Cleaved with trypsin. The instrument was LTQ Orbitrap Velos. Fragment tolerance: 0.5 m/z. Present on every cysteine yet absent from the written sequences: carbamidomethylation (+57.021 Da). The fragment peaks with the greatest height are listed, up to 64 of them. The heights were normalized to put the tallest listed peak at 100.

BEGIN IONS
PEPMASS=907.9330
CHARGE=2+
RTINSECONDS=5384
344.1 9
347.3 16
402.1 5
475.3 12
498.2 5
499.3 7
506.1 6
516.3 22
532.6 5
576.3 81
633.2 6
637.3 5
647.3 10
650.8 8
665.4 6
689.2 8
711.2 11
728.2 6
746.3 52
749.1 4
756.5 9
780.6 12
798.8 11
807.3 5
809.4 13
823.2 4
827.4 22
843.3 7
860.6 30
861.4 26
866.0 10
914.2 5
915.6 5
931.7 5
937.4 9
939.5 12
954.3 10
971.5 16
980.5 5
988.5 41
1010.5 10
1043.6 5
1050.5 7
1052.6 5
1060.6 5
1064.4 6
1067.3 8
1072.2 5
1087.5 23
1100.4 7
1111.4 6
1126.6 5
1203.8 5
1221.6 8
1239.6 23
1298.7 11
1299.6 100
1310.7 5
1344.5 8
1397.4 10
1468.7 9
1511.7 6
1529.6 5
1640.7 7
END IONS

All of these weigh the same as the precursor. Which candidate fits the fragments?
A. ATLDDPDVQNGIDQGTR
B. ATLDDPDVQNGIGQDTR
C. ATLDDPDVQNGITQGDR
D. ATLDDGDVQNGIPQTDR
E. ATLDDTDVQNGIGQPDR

Candidate C, ATLDDPDVQNGITQGDR. Matches among the b and y ions: 15 for A, 15 for B, 18 for C, 6 for D and 5 for E.

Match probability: 99%
Identified fragments: y12 at 1299.6, y5 at 576.3, y7 at 746.3, y9 at 988.5, y8 at 860.6, y10 at 1087.5, b12 at 1239.6, b8 at 827.4, b5 at 516.3, y9-NH3 at 971.5, y3 at 347.3, b8-H2O at 809.4, y4 at 475.3, b14 at 1468.7, y14-H2O^2+ at 756.5, b9-H2O at 937.4, b12-H2O at 1221.6, y6 at 689.2, b16 at 1640.7, y8-NH3 at 843.3, b5-NH3 at 499.3, y14-H2O at 1511.7, b7 at 728.2, b5-H2O at 498.2, b10-NH3 at 1052.6, b11 at 1126.6, y14 at 1529.6